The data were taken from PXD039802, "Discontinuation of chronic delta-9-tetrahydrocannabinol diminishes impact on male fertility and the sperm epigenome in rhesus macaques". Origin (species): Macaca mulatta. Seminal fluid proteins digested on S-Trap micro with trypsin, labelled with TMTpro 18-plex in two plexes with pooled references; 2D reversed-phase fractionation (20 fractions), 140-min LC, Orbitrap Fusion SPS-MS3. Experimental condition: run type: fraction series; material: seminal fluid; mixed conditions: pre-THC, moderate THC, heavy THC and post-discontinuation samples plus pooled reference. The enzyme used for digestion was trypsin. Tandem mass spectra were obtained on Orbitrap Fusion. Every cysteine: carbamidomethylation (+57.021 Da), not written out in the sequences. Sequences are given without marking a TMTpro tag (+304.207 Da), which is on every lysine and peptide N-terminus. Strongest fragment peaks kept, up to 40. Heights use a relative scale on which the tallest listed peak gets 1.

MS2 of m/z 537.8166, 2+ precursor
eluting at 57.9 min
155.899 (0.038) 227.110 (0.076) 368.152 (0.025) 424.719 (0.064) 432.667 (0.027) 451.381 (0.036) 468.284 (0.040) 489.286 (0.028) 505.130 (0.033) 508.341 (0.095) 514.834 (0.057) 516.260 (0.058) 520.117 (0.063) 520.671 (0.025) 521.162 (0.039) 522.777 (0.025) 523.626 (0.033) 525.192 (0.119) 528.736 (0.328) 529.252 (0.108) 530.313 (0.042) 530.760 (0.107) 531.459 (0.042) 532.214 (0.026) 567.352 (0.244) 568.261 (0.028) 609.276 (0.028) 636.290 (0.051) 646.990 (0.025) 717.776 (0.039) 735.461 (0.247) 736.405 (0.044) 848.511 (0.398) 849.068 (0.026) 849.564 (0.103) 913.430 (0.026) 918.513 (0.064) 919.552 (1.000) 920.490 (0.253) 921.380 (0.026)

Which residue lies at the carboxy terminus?
Histidine [H].

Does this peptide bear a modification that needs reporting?
Negative.

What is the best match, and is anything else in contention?
- YVPAIAH (very high, 98%)

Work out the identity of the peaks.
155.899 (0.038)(none) 227.110 (0.076)(y2) 368.152 (0.025)(none) 424.719 (0.064)(none) 432.667 (0.027)(none) 451.381 (0.036)(none) 468.284 (0.040)(b1) 489.286 (0.028)(none) 505.130 (0.033)(none) 508.341 (0.095)(none) 514.834 (0.057)(none) 516.260 (0.058)(none) 520.117 (0.063)(none) 520.671 (0.025)(none) 521.162 (0.039)(none) 522.777 (0.025)(none) 523.626 (0.033)(none) 525.192 (0.119)(none) 528.736 (0.328)(none) 529.252 (0.108)(none) 530.313 (0.042)(none) 530.760 (0.107)(none) 531.459 (0.042)(none) 532.214 (0.026)(none) 567.352 (0.244)(b2) 568.261 (0.028)(none) 609.276 (0.028)(none) 636.290 (0.051)(none) 646.990 (0.025)(none) 717.776 (0.039)(none) 735.461 (0.247)(b4) 736.405 (0.044)(none) 848.511 (0.398)(b5) 849.068 (0.026)(none) 849.564 (0.103)(none) 913.430 (0.026)(none) 918.513 (0.064)(none) 919.552 (1.000)(b6) 920.490 (0.253)(none) 921.380 (0.026)(none)

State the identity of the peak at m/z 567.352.
The peak at m/z 567.352 is the ion b2, which here means the first 2 residues (YV), charge 1+.

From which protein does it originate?
Carboxypeptidase (CPVL, F6WTX1), residues 209 to 215 (not unique: other genes encoding it, 1).

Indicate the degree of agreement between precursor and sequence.
The m/z should be 537.8170 in theory, so the error is -0.7 ppm.

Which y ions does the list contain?
y2.